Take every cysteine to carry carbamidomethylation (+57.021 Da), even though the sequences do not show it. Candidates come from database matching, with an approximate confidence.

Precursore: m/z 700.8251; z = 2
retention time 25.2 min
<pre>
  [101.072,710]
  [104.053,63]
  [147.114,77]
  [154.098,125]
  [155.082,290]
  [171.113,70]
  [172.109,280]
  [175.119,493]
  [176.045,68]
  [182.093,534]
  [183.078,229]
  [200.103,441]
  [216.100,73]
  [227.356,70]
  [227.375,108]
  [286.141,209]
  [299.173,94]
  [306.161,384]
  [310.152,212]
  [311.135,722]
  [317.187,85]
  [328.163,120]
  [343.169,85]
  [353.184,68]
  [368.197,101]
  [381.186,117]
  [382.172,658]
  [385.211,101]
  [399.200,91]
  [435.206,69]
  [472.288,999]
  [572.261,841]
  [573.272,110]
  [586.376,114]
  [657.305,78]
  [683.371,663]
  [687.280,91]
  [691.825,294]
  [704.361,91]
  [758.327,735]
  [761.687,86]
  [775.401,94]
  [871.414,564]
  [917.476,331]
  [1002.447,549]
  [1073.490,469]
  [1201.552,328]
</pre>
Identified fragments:
175.119	y1 +R
306.161	y2 +M
435.206	y3 +E
572.261	y4 +H
687.280	y5 +D
758.327	y6 +A
871.414	y7 +L
1002.447	y8 +M
1073.490	y9 +A
1201.552	y10 +Q
200.103	b2 +QA
328.163	b3 +Q
399.200	b4 +A
182.093	b2-H2O
183.078	b2-NH3
310.152	b3-H2O
311.135	b3-NH3
381.186	b4-H2O
382.172	b4-NH3
101.072	a1
172.109	a2
691.825	p-H2O(2+)
104.053	immonium M
Proposed sequence: QAQAMLADHEMR
Estimated probability: 0.99
Mods: none | Formula: C56H93N19O19S2 | Monoisotopic mass: 1399.6337 Da | Intensity explained: 68% | From protein: Peptide chain release factor 1 (prfA, A1B0G1) | Location: 59-70 | Protein's organism: Paracoccus denitrificans | Residues whose order the peaks leave open: Q1-A2

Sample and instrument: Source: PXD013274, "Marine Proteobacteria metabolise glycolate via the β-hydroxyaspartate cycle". Sample origin: Paracoccus denitrificans PD1222. Experimental condition: strain: PD1222; material: cells; time: mid-exponential phase; extract: SDS lysate, tryptic peptides (SP3). The protease here was trypsin. The instrument in this experiment was Q Exactive.